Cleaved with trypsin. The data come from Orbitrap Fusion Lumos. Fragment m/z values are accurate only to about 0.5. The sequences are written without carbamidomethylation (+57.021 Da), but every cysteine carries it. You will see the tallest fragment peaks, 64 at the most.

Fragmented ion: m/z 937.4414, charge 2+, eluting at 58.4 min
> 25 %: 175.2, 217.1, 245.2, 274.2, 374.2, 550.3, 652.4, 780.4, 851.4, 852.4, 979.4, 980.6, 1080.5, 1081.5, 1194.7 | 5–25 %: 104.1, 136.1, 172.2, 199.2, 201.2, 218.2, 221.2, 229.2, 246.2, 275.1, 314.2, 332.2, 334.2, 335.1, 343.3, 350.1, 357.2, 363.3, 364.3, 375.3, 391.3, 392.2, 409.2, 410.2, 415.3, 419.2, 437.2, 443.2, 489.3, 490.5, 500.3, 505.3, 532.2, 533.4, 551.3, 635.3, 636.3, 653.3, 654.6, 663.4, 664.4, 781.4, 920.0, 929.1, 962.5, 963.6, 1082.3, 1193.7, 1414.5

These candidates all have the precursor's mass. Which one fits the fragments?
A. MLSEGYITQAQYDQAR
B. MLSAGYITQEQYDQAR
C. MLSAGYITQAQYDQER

The peptide is MLSEGYITQAQYDQAR (A). Tally of matched b and y ions: 13 for A, 9 for B and 4 for C.

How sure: 0.99
Peak identities: immonium Y 136.1, y1+ 175.2, a2+ 217.1, y2-NH3+ 229.2, b2+ 245.2, y2+ 246.2, b3-H2O+ 314.2, b3+ 332.2, y3-NH3+ 357.2, y3+ 374.2, y3+ M+1 375.3, b4-H2O+ 443.2, y4+ 489.3, b5-H2O+ 500.3, y5-NH3+ 635.3, y5+ 652.4, b6-H2O+ 663.4, y6+ 780.4, y6+ M+1 781.4, y7+ 851.4, y8+ 979.4, y9+ 1080.5, y10+ 1193.7